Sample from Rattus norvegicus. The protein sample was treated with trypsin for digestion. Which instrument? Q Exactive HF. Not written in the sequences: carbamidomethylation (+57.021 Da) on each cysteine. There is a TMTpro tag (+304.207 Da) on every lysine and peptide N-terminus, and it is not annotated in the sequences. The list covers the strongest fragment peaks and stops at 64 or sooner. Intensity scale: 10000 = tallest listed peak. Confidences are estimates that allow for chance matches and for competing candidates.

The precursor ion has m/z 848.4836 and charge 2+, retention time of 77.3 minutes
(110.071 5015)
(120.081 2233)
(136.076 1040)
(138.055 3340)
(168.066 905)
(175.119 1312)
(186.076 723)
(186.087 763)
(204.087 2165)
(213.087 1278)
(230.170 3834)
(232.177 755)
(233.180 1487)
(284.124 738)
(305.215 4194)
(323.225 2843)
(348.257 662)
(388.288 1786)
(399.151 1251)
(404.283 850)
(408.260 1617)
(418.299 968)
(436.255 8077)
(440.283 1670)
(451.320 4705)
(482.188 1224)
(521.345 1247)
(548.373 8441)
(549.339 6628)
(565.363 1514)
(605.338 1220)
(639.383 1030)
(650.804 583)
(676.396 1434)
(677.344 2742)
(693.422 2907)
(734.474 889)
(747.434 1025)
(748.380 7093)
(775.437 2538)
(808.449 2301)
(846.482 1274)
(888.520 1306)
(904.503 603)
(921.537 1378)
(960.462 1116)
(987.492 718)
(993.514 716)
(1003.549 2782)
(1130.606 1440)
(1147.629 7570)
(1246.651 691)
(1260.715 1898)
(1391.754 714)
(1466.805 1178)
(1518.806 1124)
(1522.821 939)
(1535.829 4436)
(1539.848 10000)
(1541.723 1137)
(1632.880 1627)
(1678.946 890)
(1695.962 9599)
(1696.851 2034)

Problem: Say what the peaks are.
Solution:
mz,ion
305.215,intact tag
408.260,a1
436.255,b1
451.320,y1
521.345,a2
549.339,b2
565.363,y2
676.396,y3-NH3
693.422,y3
775.437,b4
808.449,y4
888.520,b5
904.503,y5-NH3
921.537,y5
1003.549,b6
1130.606,y7-NH3
1147.629,y7
1260.715,y8
1695.962,p

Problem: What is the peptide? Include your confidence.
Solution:
  MLPEIDQNK: 0.99